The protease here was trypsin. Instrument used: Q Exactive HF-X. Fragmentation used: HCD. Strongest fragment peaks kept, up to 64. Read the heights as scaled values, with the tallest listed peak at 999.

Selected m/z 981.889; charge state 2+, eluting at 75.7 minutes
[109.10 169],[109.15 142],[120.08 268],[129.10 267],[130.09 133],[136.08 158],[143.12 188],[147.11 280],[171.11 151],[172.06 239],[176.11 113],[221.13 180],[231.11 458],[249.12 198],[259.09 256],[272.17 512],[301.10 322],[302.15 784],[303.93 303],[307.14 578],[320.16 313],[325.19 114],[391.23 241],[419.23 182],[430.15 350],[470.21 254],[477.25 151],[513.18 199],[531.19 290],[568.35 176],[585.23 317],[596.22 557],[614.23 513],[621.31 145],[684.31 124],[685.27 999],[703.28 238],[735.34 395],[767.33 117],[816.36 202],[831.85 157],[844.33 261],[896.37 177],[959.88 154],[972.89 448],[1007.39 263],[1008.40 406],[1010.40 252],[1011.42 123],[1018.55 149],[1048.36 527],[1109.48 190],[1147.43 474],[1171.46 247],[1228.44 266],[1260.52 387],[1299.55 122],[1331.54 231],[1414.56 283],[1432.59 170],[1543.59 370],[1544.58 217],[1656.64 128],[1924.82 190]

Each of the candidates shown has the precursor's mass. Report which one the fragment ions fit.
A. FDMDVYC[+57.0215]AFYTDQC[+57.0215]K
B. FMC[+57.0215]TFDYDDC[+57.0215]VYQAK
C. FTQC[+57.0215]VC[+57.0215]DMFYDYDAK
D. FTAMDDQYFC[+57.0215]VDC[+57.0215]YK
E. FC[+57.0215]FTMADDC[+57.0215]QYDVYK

D
How many b and y ions match? 3 for A, 1 for B, 2 for C, 7 for D and 1 for E.

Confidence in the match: confident
Fragment assignments: 147.11 is y1 +K | 470.21 is y3 +C[+57.0215]Y | 585.23 is y4 +D | 684.31 is y5 +V | 844.33 is y6 +C[+57.0215] | 249.12 is b2 +FT | 320.16 is b3 +A | 129.10 is y1-H2O | 130.09 is y1-NH3 | 231.11 is b2-H2O | 302.15 is b3-H2O | 221.13 is a2 | 972.89 is precursor-H2O++ | 120.08 is Imm-F | 136.08 is Imm-Y